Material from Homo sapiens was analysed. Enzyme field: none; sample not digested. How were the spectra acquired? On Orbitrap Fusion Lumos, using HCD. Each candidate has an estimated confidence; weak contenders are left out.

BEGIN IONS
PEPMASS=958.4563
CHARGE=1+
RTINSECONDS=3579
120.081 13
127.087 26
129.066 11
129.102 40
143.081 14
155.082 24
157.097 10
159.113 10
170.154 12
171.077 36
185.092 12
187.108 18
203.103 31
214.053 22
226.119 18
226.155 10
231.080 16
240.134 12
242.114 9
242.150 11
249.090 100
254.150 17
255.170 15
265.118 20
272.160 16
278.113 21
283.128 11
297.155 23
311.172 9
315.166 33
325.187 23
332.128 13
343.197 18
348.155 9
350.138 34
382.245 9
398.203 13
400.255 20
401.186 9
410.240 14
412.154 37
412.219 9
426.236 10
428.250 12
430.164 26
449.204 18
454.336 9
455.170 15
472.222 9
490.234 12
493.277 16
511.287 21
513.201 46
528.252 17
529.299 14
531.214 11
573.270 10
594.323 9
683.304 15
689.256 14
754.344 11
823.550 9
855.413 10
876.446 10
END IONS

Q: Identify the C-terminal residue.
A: Tyrosine [Y].

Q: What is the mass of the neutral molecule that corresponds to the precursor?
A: With 1.00728 as the proton mass, (m/z − 1.00728) × 1 = 957.449 Da.

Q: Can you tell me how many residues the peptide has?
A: The peptide has 9 residues.

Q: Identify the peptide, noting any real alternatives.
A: SVAGLTM(ox)TY, 0.99

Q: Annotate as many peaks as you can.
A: {"a(2)": 159.113, "b(2)": 187.108, "internal AGL": 242.150, "internal GLT-H2O": 254.150, "y(2)-H2O": 265.118, "internal GLT": 272.160, "y(2)": 283.128, "b(4)-H2O": 297.155, "b(4)": 315.166, "internal TM(ox)T-H2O": 332.128, "internal AGLT": 343.197, "internal TM(ox)T": 350.138, "a(5)": 400.255, "b(5)-H2O": 410.240, "y(3)-H2O": 412.154, "b(5)": 428.250, "y(3)": 430.164, "b(6)-H2O": 511.287, "y(4)-H2O": 513.201, "b(6)": 529.299, "y(4)": 531.214, "y(6)-H2O": 683.304, "y(7)-H2O": 754.344}

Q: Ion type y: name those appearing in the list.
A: y2, y3 and y4.

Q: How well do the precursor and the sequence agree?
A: Calculated m/z 958.4550 implies an error of +1.3 ppm.